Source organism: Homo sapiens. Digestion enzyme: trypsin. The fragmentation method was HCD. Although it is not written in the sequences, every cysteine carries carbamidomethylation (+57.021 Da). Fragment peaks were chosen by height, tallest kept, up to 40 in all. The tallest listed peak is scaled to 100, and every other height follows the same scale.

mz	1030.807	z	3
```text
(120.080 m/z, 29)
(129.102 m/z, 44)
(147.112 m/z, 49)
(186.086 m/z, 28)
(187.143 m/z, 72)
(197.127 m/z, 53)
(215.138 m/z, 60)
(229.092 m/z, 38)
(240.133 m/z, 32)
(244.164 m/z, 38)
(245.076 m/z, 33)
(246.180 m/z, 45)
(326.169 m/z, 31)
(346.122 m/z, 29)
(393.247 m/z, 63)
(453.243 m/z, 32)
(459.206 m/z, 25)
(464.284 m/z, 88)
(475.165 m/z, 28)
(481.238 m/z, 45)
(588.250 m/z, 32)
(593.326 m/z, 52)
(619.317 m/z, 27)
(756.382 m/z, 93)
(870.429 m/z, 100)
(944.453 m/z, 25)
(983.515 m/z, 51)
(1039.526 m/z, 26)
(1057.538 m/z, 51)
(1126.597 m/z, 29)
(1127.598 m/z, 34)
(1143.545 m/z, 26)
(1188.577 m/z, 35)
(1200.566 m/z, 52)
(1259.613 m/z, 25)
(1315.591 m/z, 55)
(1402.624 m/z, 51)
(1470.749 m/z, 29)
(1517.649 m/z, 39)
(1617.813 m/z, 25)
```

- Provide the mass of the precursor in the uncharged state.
  Subtract 1.00728 from the m/z and multiply the result by 3: 3089.399 Da.

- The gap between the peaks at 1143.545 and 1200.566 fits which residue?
  A residue mass of 57.021, that of glycine (G), matches the observed gap of 57.021.

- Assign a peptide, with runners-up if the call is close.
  {"LTEDEVEKLMAGQEDSN(deam)GCINYEAFVK": "confident"}

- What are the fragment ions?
  - 120.080: F immonium
- 129.102: y1-H2O
- 147.112: y1
- 186.086: internal GQ
- 187.143: a2
- 197.127: y3(2+)
- 215.138: b2
- 245.076: internal ED
- 246.180: y2
- 326.169: b3-H2O
- 346.122: internal TED
- 393.247: y3
- 459.206: b4
- 464.284: y4
- 475.165: internal TEDE
- 588.250: b5
- 593.326: y5
- 756.382: y6
- 870.429: y7
- 944.453: b8
- 983.515: y8
- 1039.526: b9-H2O
- 1057.538: b9
- 1143.545: y9
- 1188.577: b10
- 1200.566: y10
- 1259.613: b11
- 1315.591: y11
- 1402.624: y12
- 1517.649: y13

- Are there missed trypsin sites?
  1 missed, following K8.